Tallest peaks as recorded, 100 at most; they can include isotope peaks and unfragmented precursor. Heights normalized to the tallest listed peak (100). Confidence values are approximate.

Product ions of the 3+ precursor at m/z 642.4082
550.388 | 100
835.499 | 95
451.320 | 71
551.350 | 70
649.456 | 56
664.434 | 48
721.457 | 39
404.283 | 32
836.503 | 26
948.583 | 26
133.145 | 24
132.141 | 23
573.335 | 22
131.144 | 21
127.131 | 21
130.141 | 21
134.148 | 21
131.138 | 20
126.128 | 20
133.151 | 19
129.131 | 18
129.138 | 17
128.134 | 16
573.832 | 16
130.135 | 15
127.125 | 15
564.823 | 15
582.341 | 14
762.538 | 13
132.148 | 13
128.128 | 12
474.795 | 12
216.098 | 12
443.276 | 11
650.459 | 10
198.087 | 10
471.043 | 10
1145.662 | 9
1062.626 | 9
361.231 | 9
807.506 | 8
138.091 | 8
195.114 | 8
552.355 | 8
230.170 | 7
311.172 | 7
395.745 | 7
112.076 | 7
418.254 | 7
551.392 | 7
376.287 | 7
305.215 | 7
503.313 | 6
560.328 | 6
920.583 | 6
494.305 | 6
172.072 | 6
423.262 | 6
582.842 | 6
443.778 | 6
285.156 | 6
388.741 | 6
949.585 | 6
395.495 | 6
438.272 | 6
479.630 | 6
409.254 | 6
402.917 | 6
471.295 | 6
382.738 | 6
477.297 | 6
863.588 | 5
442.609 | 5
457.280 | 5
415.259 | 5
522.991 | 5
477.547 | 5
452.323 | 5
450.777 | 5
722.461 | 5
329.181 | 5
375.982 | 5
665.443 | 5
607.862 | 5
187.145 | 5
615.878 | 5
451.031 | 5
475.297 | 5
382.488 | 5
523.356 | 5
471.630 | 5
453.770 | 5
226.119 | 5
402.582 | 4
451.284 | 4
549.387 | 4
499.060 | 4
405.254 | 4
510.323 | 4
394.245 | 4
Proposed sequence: (tmtpro)-VFIGNLNTLVVK(tmtpro) [99%]
Calculated monoisotopic mass: 1924.2007 Da
Mass error: +1.1 ppm
Matched intensity: 74%
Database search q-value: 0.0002
Neutral mass: 1924.203 Da
Order not fixed by the main ion series: none
Explained peaks:
* 451.320 = y1
* 550.388 = y2
* 649.456 = y3
* 762.538 = y4
* 863.588 = y5
* 404.283 = b1
* 551.350 = b2
* 664.434 = b3
* 721.457 = b4
* 835.499 = b5
* 948.583 = b6
* 1062.626 = b7
* 1145.662 = b8-18
* 376.287 = a1
* 523.356 = a2
* 807.506 = a5
* 920.583 = a6
* 172.072 = internal GN
* 198.087 = internal NT-18
* 216.098 = internal NT
* 285.156 = internal IGN
* 311.172 = internal LNT-18
* 329.181 = internal LNT
* 305.215 = cleaved tag
* 126.128 = reporter
* 127.125 = reporter
* 127.131 = reporter
* 128.128 = reporter
* 128.134 = reporter
* 129.131 = reporter
* 129.138 = reporter
* 130.135 = reporter
* 130.141 = reporter
* 131.138 = reporter
* 131.144 = reporter
* 132.141 = reporter
* 132.148 = reporter
* 133.145 = reporter
* 133.151 = reporter
* 134.148 = reporter
* 452.323 = y1 M+1
* 551.392 = y2 M+1
* 552.355 = b2 M+1
* 650.459 = y3 M+1
* 665.443 = b3 M+1
* 722.461 = b4 M+1
* 836.503 = b5 M+1
* 949.585 = b6 M+1

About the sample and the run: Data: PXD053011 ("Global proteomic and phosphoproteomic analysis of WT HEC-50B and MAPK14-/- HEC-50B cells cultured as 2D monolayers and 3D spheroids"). Organism of origin: Homo sapiens. Sample details: strain: HEC-50B; material: cells; time: 12 days culture; extract: phosphopeptides (Fe-NTA enrichment); mixed conditions: wild type and MAPK14 knockout, 2D monolayer and 3D spheroid; fraction: 1. Proteins were subjected to digestion with trypsin. Measured on Orbitrap Exploris 480 (HCD).